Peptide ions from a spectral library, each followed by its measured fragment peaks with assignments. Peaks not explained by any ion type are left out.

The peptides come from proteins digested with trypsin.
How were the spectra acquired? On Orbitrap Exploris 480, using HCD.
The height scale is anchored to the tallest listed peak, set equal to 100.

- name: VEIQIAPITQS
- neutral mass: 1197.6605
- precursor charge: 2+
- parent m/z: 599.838
101.071;78 <imm Q>
141.102;26 <int. AP-CO>
157.134;42 <int. IA-CO>
169.097;41 <int. AP>
183.149;45 <int. PI-CO>
185.129;23 <int. IA>
201.123;45 <a2+>
211.144;35 <int. PI>
216.098;54 <y2-H2O+>
217.081;48 <y2-NH3+>
229.118;100 <b2+>
230.113;76 <int. TQ>
234.108;43 <y2+>
242.150;71 <int. IQ>
294.181;45 <int. PIT-H2O>
312.193;32 <int. PIT>
318.129;33 <y3-NH3+>
335.157;38 <y3+>
342.201;34 <b3+>
371.190;30 <int. EIQ>
470.262;67 <b4+>
545.294;82 <y5+>
583.346;45 <b5+>
616.330;37 <y6+>
654.382;74 <b6+>
751.440;23 <b7+>
END
Probability correct: 99%